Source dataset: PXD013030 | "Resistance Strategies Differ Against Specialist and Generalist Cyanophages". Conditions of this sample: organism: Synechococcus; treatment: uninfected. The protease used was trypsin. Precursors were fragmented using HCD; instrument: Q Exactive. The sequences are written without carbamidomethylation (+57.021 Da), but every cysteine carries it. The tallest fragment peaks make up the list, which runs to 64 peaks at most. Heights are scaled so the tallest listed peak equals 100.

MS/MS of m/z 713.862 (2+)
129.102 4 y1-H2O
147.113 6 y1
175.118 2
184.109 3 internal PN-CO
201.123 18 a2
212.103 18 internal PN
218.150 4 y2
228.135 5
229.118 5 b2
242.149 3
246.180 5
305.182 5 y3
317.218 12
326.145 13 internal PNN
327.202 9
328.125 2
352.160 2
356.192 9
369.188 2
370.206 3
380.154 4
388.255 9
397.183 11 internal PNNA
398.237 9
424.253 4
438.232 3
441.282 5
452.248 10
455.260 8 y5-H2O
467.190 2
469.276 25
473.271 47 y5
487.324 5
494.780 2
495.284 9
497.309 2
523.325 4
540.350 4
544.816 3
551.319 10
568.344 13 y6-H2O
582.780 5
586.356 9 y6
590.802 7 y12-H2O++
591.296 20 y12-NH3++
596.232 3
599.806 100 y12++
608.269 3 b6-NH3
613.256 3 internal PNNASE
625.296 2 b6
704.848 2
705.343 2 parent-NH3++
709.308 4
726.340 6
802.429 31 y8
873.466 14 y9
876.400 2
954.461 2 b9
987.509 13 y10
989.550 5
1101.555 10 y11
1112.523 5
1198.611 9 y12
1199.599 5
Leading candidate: DLPNNASEIPASAK
How sure: 99%
Not ruled out: n/a
Modifications: none
Elemental formula: C60H99N17O23
Matched intensity: 65%
Backbone bonds with an ion: 10 of 13
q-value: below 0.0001
Precursor neutral mass: 1425.709 Da